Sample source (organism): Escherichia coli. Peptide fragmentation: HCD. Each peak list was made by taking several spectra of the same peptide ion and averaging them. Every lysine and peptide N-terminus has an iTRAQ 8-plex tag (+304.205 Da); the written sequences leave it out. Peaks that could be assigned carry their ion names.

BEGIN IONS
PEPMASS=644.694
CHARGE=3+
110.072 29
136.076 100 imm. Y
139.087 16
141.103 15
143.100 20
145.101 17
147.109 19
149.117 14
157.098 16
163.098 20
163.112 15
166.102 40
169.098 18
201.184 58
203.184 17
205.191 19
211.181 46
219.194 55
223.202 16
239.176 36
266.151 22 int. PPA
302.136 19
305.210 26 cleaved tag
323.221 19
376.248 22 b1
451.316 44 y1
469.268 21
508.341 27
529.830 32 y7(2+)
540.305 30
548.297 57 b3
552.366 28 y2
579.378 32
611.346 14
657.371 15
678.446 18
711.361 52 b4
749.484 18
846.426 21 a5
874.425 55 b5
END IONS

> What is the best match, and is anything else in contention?
#1 AGDYYPPALQTK	almost certain

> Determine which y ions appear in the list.
y1, y2 and y7.